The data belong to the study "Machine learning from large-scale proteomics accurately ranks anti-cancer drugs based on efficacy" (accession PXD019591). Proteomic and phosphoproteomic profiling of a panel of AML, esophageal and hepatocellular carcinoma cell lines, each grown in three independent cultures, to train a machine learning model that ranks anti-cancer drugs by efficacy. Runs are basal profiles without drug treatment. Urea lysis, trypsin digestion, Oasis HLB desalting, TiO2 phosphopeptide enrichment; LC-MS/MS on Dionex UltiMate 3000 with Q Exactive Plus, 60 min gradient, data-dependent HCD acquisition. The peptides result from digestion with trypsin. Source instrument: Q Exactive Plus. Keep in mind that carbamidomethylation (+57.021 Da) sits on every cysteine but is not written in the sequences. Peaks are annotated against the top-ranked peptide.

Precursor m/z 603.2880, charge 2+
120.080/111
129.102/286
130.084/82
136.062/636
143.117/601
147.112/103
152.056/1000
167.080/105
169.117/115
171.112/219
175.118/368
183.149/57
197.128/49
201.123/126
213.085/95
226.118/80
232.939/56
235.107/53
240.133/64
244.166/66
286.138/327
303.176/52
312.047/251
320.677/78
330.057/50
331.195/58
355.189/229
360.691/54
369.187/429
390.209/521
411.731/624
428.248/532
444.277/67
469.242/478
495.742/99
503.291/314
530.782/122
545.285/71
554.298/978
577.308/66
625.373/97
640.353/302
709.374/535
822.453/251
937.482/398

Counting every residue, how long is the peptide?
It has 10 residues.

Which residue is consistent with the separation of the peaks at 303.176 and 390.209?
The gap amounts to 87.033; the matching residue is serine (S) at residue mass 87.032.

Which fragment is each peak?
175.118 (y1 +R); 303.176 (y2 +Q); 390.209 (y3 +S); 503.291 (y4 +I); 640.353 (y5 +H); 320.677 (y5 2+); 171.112 (b2 +GL); 286.138 (b3 +D); 709.374 (y6-H3PO4); 355.189 (y6-H3PO4 2+); 822.453 (y7-H3PO4); 411.731 (y7-H3PO4 2+); 937.482 (y8-H3PO4); 469.242 (y8-H3PO4 2+); 143.117 (a2); 554.298 (precursor-H3PO4 2+); 201.123 (internal IS)

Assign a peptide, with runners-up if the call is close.
GLDIS[+79.9663]HISQR (high, 99%)

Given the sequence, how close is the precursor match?
Theoretical m/z 603.2874; mass error +1.1 ppm.